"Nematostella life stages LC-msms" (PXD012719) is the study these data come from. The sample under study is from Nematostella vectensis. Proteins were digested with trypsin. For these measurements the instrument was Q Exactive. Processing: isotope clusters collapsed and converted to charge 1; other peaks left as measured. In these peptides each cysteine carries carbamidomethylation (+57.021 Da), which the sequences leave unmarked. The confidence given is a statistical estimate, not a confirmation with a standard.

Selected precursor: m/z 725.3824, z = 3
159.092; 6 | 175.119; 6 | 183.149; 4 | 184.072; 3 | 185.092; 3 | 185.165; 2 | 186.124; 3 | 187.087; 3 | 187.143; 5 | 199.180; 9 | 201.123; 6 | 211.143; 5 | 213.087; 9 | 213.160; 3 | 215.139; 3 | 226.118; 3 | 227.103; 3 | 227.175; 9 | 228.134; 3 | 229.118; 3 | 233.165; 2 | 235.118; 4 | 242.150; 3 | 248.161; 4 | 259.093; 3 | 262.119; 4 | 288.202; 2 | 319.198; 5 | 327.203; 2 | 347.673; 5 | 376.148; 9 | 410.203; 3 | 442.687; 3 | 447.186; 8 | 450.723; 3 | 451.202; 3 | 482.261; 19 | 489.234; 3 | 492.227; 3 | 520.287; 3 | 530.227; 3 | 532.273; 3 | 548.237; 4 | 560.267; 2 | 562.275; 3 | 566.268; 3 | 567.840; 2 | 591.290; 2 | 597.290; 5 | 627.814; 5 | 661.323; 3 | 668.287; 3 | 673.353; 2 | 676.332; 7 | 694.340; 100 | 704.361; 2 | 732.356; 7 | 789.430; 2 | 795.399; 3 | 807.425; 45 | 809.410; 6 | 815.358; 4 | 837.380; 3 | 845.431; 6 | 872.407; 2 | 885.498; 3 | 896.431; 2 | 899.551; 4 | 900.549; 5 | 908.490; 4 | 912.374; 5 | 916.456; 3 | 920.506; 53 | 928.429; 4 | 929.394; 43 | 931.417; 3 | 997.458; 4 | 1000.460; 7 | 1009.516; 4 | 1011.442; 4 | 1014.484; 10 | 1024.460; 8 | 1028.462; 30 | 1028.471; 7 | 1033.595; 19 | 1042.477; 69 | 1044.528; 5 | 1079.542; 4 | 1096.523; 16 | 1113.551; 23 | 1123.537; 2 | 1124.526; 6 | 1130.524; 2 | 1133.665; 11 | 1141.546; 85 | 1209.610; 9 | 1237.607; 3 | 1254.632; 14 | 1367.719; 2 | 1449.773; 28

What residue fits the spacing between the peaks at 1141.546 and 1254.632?
Taking the difference yields 113.086, in agreement with leucine or isoleucine (L/I), residue mass 113.084.

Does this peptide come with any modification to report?
Modifications to report: none.

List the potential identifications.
{"LPTAHTCFNVLLLPDYATK": "99%"}

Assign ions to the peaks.
694.340 [y6], 1141.546 [b10], 1042.477 [b9], 920.506 [y8], 807.425 [y7], 1113.551 [a10], 1033.595 [y9], 482.261 [y4], 1254.632 [b11], 1014.484 [a9], 199.180 [int LL-CO], 213.087 [int PD], 227.175 [int LL], 376.148 [int PDY], 447.186 [int PDYA], 1024.460 [b9-H2O], 676.332 [y6-H2O], 1124.526 [b10-NH3], 347.673 [y6 2+], 319.198 [y3], 627.814 [b11 2+], 597.290 [y5], 211.143 [b2], 248.161 [y2], 262.119 [int FN], 548.237 [int PDYAT], 183.149 [a2], 928.429 [b8], 213.160 [int VL], 520.287 [b5], 1237.607 [b11-NH3], 668.287 [int PTAHTC], 562.275 [b10-H2O 2+], 185.092 [int PD-CO], 489.234 [int LPDY], 327.203 [int NVL], 1123.537 [b10-H2O], 1367.719 [b12], 789.430 [b14 2+], 185.165 [int VL-CO]